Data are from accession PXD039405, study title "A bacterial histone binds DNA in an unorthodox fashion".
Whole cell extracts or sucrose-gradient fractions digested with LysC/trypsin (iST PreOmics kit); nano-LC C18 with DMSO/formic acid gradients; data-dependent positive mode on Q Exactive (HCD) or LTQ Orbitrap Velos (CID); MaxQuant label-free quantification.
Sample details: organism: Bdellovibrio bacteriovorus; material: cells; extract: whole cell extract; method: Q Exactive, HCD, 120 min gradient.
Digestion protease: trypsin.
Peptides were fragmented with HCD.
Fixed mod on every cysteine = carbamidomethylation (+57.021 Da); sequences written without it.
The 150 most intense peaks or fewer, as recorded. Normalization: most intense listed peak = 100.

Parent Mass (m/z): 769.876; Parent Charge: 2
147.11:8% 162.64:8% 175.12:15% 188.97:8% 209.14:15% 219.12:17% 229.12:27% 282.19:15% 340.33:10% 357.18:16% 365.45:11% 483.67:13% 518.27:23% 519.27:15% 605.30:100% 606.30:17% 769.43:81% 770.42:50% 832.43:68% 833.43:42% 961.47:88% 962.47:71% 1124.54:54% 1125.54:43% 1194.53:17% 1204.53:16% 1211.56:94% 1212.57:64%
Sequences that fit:
#1 LDVSYENLSAANSR	high, 99%
Chemical formula: C64H103N19O25; Monoisotopic mass: 1537.7372 Da; Backbone bonds with an ion: 8 of 13; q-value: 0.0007; Precursor neutral mass: 1537.737 Da; Cleavage: one end was not made by the enzyme
Ions assigned:
ion	m/z
y6	605.30
y11	1211.56
y9	961.47
y9 isotope	962.47
y8	832.43
y11 isotope	1212.57
y10	1124.54
y10 isotope	1125.54
y8 isotope	833.43
b2	229.12
y5	518.27
y6 isotope	606.30
y11-NH3	1194.53
int ENL	357.18
y5 isotope	519.27
y1	175.12